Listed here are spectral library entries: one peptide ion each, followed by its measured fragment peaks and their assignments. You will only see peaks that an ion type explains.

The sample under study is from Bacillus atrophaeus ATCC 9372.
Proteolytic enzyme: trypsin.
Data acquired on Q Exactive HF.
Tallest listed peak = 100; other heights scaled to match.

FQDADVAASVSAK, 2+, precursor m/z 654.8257
120.0806 [100] = Imm-F / 129.1017 [77] = y1-H2O+ / 147.1135 [11] = y1+ / 200.1381 [15] = y2-H2O+ / 259.1051 [15] = b2-NH3+ / 276.1309 [29] = b2+ / 305.1837 [19] = y3+ / 633.3544 [22] = y7+
732.4131 [17] = y8+ / 847.4468 [23] = y9+ / 1033.5132 [41] = y11+
Estimated probability: 0.99

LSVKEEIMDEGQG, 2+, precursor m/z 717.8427
101.0714 [21] = Imm-Q / 102.0554 [29] = Imm-E / 104.0531 [32] = Imm-M / 173.1288 [67] = a2+ / 186.0864 [100] = y2-H2O+ / 187.0716 [76] = y2-NH3+ / 201.1232 [44] = b2+ / 204.0981 [32] = y2+
244.0922 [86] = y3-NH3+ / 261.1203 [23] = y3+ / 302.0982 [29] = int DEG / 376.1176 [29] = int MDE / 430.1584 [35] = int DEGQ / 500.2690 [25] = int KEEI / 523.2619 [18] = b9++ / 557.3335 [21] = b5+
686.3712 [43] = b6+ / 799.4572 [74] = b7+ / 930.4899 [53] = b8+ / 1045.5145 [60] = b9+
Estimated probability: 0.99

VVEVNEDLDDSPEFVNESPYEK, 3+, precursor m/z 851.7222
199.1073 [14] = int PE-CO / 199.1437 [31] = b2+ / 201.1231 [10] = int VE-CO / 227.1027 [35] = int PE / 229.1165 [9] = int VE / 244.0907 [12] = int NE / 258.1429 [12] = y2-H2O+ / 276.1544 [12] = y2+
328.1876 [31] = b3+ / 343.1591 [11] = int EVN / 359.1175 [9] = int NED / 374.1703 [8] = int PEF / 390.1648 [14] = int PYE / 399.2560 [10] = a4+ / 427.2549 [13] = b4+ / 439.2174 [8] = y3+
536.2694 [65] = y4+ / 605.2814 [8] = y5-H2O+ / 623.3021 [45] = y5+ / 669.8114 [30] = y11++ / 752.3354 [24] = y6+ / 785.3522 [9] = b7+ / 849.3478 [11] = y7-NH3+ / 866.3857 [100] = y7+
898.4350 [10] = b8+ / 965.4500 [43] = y8+ / 1112.5192 [45] = y9+ / 1128.5044 [8] = b10+ / 1197.5203 [13] = b11-H2O+ / 1215.5232 [16] = b11+ / 1241.5493 [9] = y10+ / 1338.6227 [36] = y11+
Estimated probability: 0.99